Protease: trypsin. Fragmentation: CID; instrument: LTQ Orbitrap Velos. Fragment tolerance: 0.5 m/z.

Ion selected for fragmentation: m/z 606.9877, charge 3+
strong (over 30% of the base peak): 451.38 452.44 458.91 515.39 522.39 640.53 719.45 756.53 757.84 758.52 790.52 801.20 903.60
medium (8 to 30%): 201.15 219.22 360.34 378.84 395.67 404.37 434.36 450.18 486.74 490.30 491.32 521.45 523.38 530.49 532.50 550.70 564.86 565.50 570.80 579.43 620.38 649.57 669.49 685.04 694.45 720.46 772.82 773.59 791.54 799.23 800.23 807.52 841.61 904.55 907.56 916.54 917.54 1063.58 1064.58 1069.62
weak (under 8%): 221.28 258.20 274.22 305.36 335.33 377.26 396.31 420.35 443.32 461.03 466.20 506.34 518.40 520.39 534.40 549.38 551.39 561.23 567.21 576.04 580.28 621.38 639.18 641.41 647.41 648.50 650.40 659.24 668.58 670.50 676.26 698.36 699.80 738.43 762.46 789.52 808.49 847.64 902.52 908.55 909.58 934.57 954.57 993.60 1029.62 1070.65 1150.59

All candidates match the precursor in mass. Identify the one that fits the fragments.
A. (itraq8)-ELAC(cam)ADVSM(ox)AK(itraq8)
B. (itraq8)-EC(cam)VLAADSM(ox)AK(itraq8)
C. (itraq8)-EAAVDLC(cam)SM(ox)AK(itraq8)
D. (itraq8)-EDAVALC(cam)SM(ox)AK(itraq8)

Select D ((itraq8)-EDAVALC(cam)SM(ox)AK(itraq8)). Looking at matched b and y ions, we get 10 for A, 9 for B, 16 for C and 19 for D.

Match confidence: 0.99
Marked peaks:
mz,ion
378.84,y4(2+)
395.67,b5(2+)
434.36,b1
451.38,y1
458.91,y5(2+)
515.39,y6(2+)
521.45,a2
522.39,y2
523.38,y2+i
532.50,b7(2+)
549.38,b2
576.04,b8(2+)
620.38,b3
621.38,b3+i
640.53,b9-H2O(2+)
649.57,b9(2+)
669.49,y3
670.50,y3+i
719.45,b4
720.46,b4+i
756.53,y4
790.52,b5
791.54,b5+i
903.60,b6
904.55,b6+i
916.54,y5
917.54,y5+i
1029.62,y6
1063.58,b7
1064.58,b7+i
1150.59,b8